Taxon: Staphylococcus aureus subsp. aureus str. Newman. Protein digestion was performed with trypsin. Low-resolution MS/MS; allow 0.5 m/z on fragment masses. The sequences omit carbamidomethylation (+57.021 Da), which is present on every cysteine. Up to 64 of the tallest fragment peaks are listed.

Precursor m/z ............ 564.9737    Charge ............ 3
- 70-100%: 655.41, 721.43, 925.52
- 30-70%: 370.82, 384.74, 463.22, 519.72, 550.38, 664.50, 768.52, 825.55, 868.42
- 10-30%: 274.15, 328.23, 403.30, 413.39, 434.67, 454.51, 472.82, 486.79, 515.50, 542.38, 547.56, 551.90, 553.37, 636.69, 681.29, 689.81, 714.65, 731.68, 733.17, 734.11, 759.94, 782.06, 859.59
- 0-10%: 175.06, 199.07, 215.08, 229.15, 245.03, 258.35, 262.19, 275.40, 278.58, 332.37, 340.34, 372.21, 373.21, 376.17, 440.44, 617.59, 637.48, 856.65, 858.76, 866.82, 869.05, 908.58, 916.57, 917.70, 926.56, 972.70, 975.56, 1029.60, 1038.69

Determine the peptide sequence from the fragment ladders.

Precursor (3+) at m/z 564.9737: neutral mass 1691.899 Da.

The y ladder begins at 19.018 (water plus a proton) and is read from the C-terminus:
y1 175.06: +156.04 = R
y2 274.15: +99.09 = V
y3 403.30: +129.15 = E
y4 550.38: +147.08 = F
y5 664.50: +114.12 = N
y6 721.43: +56.93 = G
y7 868.42: +146.99 = F
y8 925.52: +57.10 = G
y9 1038.69: +113.17 = L/I
End of the y ladder to MH+: 654.22 = a gap, not read here

In the b series, reading runs from the N-terminus and begins at a proton (1.007):
b? 542.38: +541.37 = a gap, not read here
b? 655.41: +113.03 = L/I
b? 768.52: +113.11 = L/I
b? 825.55: +57.03 = G
b? 972.70: +147.15 = F
b? 1029.60: +56.90 = G

Together the steps give [541.37 Da]LLGFGNFEVR, with each open stretch written as its mass. Each L may be isoleucine.

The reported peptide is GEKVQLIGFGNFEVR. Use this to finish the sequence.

Gap 541.37 -> GEKVQ (541.286)
Total: 1691.900 Da calculated, 1691.899 Da from the precursor.

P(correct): 99%
Explained peaks: 175.06 [y1+]; 274.15 [y2+]; 328.23 [b6++]; 384.74 [b7++]; 403.30 [y3+]; 413.39 [b8++]; 434.67 [y7++]; 454.51 [y8-H2O++]; 463.22 [y8++]; 486.79 [b9++]; 515.50 [b10++]; 519.72 [y9++]; 542.38 [b5+]; 550.38 [y4+]; 655.41 [b6+]; 664.50 [y5+]; 689.81 [y12++]; 721.43 [y6+]; 759.94 [b14++]; 768.52 [b7+]; 825.55 [b8+]; 868.42 [y7+]; 925.52 [y8+]; 926.56 [y8+ M+1]; 972.70 [b9+]; 1029.60 [b10+]; 1038.69 [y9+]